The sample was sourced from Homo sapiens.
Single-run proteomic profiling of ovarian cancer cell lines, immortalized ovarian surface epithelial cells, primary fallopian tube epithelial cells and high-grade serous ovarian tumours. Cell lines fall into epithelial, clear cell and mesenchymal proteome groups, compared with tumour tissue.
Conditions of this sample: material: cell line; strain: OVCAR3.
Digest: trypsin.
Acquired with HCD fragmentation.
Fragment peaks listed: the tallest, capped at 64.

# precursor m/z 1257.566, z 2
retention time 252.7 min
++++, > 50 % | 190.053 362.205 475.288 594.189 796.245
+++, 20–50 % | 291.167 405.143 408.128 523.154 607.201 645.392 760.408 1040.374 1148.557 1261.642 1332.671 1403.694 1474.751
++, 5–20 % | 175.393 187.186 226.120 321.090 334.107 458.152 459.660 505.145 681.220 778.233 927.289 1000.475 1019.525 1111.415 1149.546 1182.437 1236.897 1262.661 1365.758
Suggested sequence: [+42.0106]-M[+15.9949]MSDASDMLAAALEQMDGIIAGSK - 0.90 or [+42.0106]-MM[+15.9949]SDASDMLAAALEQMDGIIAGSK - 0.05
Positional isomers that this scan does not fully resolve.
PTMs: acetylation on the N-terminus and oxidation on M1; Bonds covered: 19 of 23; From protein: Liprin-beta-1 (PPFIBP1, Q86W92); Position in protein: 1-24; Organism: Homo sapiens; Stretches of unproven order: Q15-M16, G18-I19, G22-K24
What each peak is, assuming the first: 190.053 = b1; 291.167 = y3; 321.090 = b2; 334.107 = int(MSD); 362.205 = y4; 405.143 = int(MSDA); 408.128 = b3; 475.288 = y5; 505.145 = b4-H2O; 523.154 = b4; 594.189 = b5; 645.392 = y7; 681.220 = b6; 760.408 = y8; 778.233 = b7-H2O; 796.245 = b7; 927.289 = b8; 1019.525 = y10; 1040.374 = b9; 1111.415 = b10; 1148.557 = y11; 1182.437 = b11; 1261.642 = y12; 1332.671 = y13; 1403.694 = y14; 1474.751 = y15